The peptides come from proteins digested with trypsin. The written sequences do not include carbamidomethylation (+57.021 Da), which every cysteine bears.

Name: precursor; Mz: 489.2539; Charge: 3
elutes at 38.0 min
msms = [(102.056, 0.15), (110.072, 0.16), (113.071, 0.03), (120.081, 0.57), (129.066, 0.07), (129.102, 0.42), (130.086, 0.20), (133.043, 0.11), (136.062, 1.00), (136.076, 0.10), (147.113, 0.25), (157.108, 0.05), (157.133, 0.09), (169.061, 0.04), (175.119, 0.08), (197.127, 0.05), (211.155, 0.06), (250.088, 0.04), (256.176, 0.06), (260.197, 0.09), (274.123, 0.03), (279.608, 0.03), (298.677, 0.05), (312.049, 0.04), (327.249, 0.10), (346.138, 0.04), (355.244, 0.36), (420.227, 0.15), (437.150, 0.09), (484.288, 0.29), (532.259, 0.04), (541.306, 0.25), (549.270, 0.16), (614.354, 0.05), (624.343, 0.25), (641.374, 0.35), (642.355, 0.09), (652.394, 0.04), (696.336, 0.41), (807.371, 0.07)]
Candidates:
* RVVEGTQFECLK (0.99)
Modifications: only the fixed ones
Chemical formula: C63H104N18O20S
Share of listed intensity explained: 63%
Bond coverage: 10 of 11
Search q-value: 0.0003
Peak annotations:
b2-NH3++	120.081
y1-H2O	129.102
y5	696.336
b3	355.244
b4	484.288
b5	541.306
b6-H2O	624.343
y1	147.113
y1-NH3	130.086
y4	549.270
y3	420.227
imm(E)	102.056
imm(C(cam))	133.043
a3	327.249
internal FEC	437.150
b6	642.355
y2	260.197
y6-NH3	807.371
b2	256.176
internal CL	274.123